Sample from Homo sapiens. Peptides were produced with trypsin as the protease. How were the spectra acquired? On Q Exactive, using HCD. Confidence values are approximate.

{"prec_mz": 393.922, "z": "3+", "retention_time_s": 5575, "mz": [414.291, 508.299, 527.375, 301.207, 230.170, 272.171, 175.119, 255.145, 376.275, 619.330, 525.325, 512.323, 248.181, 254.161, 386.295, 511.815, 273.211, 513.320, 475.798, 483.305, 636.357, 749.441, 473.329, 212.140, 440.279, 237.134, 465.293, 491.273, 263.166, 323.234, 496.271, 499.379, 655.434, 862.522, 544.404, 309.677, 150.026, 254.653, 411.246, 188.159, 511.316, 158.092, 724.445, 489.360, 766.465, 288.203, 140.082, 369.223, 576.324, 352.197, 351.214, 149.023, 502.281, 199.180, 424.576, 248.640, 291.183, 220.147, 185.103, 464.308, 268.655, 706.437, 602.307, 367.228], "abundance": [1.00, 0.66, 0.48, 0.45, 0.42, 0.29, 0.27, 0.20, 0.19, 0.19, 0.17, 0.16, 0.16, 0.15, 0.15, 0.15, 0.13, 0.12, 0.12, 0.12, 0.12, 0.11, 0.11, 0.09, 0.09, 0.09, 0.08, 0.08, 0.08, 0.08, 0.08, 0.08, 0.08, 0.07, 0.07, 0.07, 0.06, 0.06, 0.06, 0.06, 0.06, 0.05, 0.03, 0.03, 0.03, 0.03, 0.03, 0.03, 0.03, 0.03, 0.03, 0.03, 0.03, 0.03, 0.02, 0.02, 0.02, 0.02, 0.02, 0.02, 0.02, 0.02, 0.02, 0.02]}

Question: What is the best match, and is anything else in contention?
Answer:
- [+229.1629]-ALLQPRPR (0.99)

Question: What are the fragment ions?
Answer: 158.092 -> y1-NH3 | 175.119 -> y1 | 230.170 -> tag ion | 254.161 -> y2-H2O | 254.653 -> y4-NH3++ | 255.145 -> y2-NH3 | 263.166 -> y4++ | 272.171 -> y2 | 273.211 -> a1 | 301.207 -> b1 | 351.214 -> int. PRP | 386.295 -> a2 | 411.246 -> y3-NH3 | 414.291 -> b2 | 440.279 -> y7++ | 499.379 -> a3 | 508.299 -> y4-NH3 | 525.325 -> y4 | 527.375 -> b3 | 636.357 -> y5-NH3 | 655.434 -> b4 | 749.441 -> y6-NH3 | 766.465 -> y6 | 862.522 -> y7-NH3